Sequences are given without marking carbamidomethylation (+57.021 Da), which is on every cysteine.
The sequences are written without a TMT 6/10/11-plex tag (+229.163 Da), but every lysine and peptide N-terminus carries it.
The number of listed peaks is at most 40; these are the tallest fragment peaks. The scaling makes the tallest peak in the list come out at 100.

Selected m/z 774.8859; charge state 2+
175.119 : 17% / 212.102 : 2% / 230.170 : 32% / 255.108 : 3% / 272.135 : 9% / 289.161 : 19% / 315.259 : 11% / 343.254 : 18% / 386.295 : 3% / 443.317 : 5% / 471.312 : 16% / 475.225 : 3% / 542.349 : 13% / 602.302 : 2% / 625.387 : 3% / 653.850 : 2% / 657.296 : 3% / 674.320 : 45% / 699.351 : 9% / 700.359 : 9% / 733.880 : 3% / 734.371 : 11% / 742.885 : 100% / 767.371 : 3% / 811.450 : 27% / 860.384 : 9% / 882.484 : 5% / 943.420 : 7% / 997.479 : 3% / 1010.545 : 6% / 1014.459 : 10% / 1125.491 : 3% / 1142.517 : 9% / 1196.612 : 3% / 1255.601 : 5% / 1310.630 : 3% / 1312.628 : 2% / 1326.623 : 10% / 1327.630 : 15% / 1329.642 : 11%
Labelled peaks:
175.119,y1
289.161,y2
475.225,y4
674.320,y6
860.384,y8
343.254,b1
471.312,b2
542.349,b3
272.135,y2-NH3
657.296,y6-NH3
943.420,y9-CH4SO
1014.459,y10-CH4SO
1142.517,y11-CH4SO
625.387,b4-CH4SO
811.450,b6-CH4SO
882.484,b7-CH4SO
1010.545,b8-CH4SO
1196.612,b10-CH4SO
315.259,a1
443.317,a2
742.885,prec-CH4SO(2+)
230.170,cleaved tag
Peptide call: LQAM(+15.99)ADAQGENR
Assignment confidence: 99%
Close rivals: n/a
Formula: C59[13C]4H106N19[15N]O23S | Precursor mass error: +0.5 ppm | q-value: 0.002 | Taxon: Chlamydomonas reinhardtii | Observed mass: 1547.757 Da

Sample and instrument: The sample comes from Chlamydomonas reinhardtii. Sample details: method: TMT 6-plex, Q Exactive Plus. Peptides were produced with trypsin as the protease. Fragmentation technique: HCD.